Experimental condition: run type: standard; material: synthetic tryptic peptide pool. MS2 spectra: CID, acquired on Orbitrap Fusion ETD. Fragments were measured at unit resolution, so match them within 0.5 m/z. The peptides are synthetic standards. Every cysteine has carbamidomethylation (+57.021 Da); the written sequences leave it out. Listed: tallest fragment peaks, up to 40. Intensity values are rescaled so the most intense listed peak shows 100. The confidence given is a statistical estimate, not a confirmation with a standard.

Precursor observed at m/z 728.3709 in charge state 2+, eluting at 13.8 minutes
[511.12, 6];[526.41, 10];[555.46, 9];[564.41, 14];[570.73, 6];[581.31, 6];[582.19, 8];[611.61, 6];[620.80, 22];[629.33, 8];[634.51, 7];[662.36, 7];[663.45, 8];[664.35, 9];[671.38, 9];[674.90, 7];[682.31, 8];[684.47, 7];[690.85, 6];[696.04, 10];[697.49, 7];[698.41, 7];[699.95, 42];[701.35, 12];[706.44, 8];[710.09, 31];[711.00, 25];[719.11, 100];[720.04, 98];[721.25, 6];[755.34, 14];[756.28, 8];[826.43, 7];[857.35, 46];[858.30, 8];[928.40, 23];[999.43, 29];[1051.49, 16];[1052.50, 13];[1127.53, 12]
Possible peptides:
#1 NTLQAAHGNSVTSR - confident, 99%
Molecular formula: C58H98N22O22
Calculated monoisotopic mass: 1454.7226 Da
Bond coverage: 6 of 13
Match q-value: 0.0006
Precursor neutral mass: 1454.727 Da
Ion assignments:
b5-NH3+ 511.12
y11-H2O++ 555.46
y11++ 564.41
b6-H2O+ 581.31
b6-NH3+ 582.19
y12++ 620.80
y13-H2O++ 662.36
y13++ 671.38
p-H2O++ 719.11
y8+ 857.35
y8+ 13C 858.30
y9+ 928.40
y10+ 999.43
y11+ 1127.53